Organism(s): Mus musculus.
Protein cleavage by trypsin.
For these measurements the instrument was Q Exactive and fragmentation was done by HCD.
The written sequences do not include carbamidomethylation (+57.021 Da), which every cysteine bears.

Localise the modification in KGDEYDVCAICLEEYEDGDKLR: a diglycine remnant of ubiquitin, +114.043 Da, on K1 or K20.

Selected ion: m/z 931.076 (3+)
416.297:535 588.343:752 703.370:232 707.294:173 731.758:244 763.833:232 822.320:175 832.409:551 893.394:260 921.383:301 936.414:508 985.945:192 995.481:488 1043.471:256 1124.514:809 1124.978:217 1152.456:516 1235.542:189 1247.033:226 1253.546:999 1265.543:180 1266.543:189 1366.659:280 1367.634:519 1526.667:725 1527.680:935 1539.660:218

Looking at y5 at 588.343, y9 at 1124.514 and y10 at 1253.546, the match is with K1, not with K20. It is on K1, making the peptide K[GG]GDEYDVCAICLEEYEDGDKLR.

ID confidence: 99%
Matched peaks: 1253.55 = y10, 1527.68 = y12 isotope, 1124.51 = y9, 588.34 = y5, 1526.67 = y12, 832.41 = y7, 416.30 = y3, 1152.46 = b9, 995.48 = y8, 921.38 = b7, 893.39 = a7, 703.37 = y6, 763.83 = y12++, 1235.54 = y10-H2O, 1266.54 = b10 isotope, 1265.54 = b10, 822.32 = b6, 707.29 = b5